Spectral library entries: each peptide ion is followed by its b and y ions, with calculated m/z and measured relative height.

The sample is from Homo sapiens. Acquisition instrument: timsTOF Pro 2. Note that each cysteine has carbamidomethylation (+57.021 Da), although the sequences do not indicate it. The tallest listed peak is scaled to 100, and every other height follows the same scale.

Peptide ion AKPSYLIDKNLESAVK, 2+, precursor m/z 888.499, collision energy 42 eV
384.224 44 b4
404.250 33 y4
547.287 11 b5
660.372 50 b6
760.420 23 y7
888.483 100 b8
888.515 81 y8
1003.542 20 y9
1116.626 15 y10
1229.710 38 y11
1372.747 11 b12
1392.773 11 y12
1530.816 26 b14
1576.858 23 y14

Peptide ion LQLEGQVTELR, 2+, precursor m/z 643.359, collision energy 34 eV
242.150 61 b2
288.203 40 y2
355.234 61 b3
417.246 76 y3
484.277 95 b4
518.293 72 y4
617.362 25 y5
745.420 12 y6
802.442 100 y7
931.484 68 y8
1044.568 75 y9
1172.627 28 y10

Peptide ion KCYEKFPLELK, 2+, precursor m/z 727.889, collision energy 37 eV
289.133 37 b2
599.376 67 y5
746.445 75 y6
856.402 63 b6
1166.646 67 y9
1195.582 100 b9
1326.676 60 y10